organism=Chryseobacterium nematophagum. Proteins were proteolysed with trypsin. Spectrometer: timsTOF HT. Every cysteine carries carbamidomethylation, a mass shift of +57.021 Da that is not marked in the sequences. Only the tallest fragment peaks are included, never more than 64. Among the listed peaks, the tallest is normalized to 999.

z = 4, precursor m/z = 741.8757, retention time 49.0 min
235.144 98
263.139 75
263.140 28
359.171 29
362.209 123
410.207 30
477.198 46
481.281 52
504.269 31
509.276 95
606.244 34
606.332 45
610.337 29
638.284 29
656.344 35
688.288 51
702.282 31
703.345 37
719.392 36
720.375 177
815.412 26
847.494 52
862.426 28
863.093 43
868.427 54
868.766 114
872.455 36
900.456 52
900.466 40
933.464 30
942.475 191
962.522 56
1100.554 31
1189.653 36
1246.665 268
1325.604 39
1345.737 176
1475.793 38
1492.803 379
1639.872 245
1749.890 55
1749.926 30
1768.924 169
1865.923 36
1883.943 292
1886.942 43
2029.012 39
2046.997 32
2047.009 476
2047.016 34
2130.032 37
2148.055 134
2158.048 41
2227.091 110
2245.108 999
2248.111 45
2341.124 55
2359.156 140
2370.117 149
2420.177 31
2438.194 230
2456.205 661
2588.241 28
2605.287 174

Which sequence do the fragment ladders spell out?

Charge 4+ and m/z 741.8757 put the neutral mass of the precursor at 2963.474 Da.

Reading the y ions from the C-terminus, with water plus a proton (19.018) as the start:
y(n) 504.269: +485.251 = a stretch that the mass alone does not identify
y(n) 719.392: +215.123 = a gap, perhaps K + S
y(n) 847.494: +128.102 = K
y(n) 962.522: +115.028 = D
y(n) 1189.653: +227.131 = a gap, perhaps A + R, or L/I + N, or Q + V
y(n) 1246.665: +57.012 = G
y(n) 1345.737: +99.072 = V
y(n) 1492.803: +147.066 = F
y(n) 1639.872: +147.069 = F
y(n) 1768.924: +129.052 = E
y(n) 1883.943: +115.019 = D
y(n) 2046.997: +163.054 = Y
y(n) 2148.055: +101.058 = T
y(n) 2245.108: +97.053 = P
y(n) 2359.156: +114.048 = N
y(n) 2456.205: +97.049 = P
Whole peptide (MH+) minus the last y ion: 508.28 = a stretch that the mass alone does not identify

b series from the N-terminal end, starting value H+ (1.007):
b2 263.139: +262.132 = a gap, perhaps V + Y
b3 362.209: +99.070 = V
b4 509.276: +147.067 = F
b5 606.332: +97.056 = P
b6 720.375: +114.043 = N
b(n) 1325.604: +605.229 = a stretch that the mass alone does not identify

The steps fix {262.132}VFPNPTYDEFFVG{227.131}DK{215.123}{485.251}, where a mass stands for residues that they leave open.

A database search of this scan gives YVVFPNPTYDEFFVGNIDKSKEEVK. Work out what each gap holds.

262.132 Da is YV, whose residues add up to 262.132.
227.131 Da is NI, whose residues add up to 227.127.
215.123 Da is SK, whose residues add up to 215.127.
485.251 Da is EEVK, whose residues add up to 485.249.
The whole peptide comes to 2963.459 Da, against 2963.474 measured.

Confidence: 0.99
Annotated peaks:
m/z 235.144: a2
m/z 263.139: b2
m/z 359.171: internal FPN
m/z 362.209: b3
m/z 410.207: internal PNPT
m/z 477.198: internal PTYD
m/z 481.281: a4
m/z 504.269: y4
m/z 509.276: b4
m/z 606.244: internal PTYDE
m/z 606.332: b5
m/z 703.345: b6-17
m/z 719.392: y6
m/z 720.375: b6
m/z 847.494: y7
m/z 868.427: y22(3+)
m/z 868.766: y22(3+)+i
m/z 900.466: b8-18
m/z 933.464: y16-18(2+)
m/z 942.475: y16(2+)
m/z 962.522: y8
m/z 1189.653: y10
m/z 1246.665: y11
m/z 1325.604: b11
m/z 1345.737: y12
m/z 1475.793: y13-17
m/z 1492.803: y13
m/z 1639.872: y14
m/z 1768.924: y15
m/z 1865.923: y16-18
m/z 1883.943: y16
m/z 2029.012: y17-18
m/z 2046.997: y17
m/z 2130.032: y18-18
m/z 2148.055: y18
m/z 2227.091: y19-18
m/z 2245.108: y19
m/z 2341.124: y20-18
m/z 2359.156: y20
m/z 2438.194: y21-18
m/z 2456.205: y21